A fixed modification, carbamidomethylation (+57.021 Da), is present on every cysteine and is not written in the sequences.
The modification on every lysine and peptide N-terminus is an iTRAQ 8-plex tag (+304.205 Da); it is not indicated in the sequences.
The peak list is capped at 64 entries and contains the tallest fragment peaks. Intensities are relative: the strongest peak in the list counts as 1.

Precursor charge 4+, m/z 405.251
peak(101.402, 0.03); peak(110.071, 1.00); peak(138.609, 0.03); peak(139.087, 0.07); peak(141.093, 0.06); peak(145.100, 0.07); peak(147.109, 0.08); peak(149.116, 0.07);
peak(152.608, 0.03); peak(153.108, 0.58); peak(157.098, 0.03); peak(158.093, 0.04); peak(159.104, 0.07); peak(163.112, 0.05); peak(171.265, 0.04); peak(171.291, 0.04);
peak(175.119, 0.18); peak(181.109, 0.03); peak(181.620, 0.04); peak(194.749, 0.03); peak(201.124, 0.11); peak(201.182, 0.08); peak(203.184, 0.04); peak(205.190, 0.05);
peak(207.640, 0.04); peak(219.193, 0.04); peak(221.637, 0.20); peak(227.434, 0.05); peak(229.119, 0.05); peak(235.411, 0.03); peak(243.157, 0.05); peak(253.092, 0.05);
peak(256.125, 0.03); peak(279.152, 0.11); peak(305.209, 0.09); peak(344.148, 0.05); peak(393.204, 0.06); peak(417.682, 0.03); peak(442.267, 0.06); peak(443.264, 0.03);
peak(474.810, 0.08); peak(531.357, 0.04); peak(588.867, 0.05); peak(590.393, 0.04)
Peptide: HDLDIIKR (prob. 95%)
Chemical formula: C58[13C]14H124N20[15N]2O19
Bond coverage: 5 of 7
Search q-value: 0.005
Protein match: Ran-binding protein 6 (RANBP6, A0A8C2RZ07)
Location: 176-183
Organism: Capra hircus
Precursor neutral mass: 1616.975 Da
Residues the ladder does not order: I5-K7
Peaks accounted for:
110.071  immonium H
221.637  b1^2+
175.119  y1
201.124  DL-28 internal
279.152  b2^2+
474.810  y5^2+
442.267  b1
393.204  b4^2+
229.119  DL internal
588.867  y7^2+
590.393  y2-17
158.093  y1-17
531.357  y6^2+

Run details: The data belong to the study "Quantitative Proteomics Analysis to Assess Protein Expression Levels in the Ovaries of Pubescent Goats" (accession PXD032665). Sample source (organism): Capra hircus. Conditions of this sample: strain: Anhui white goat; material: ovary; itraq mix: prepubertal and pubertal ovaries. The enzyme used for digestion was trypsin. Tandem mass spectra were obtained on Q Exactive HF.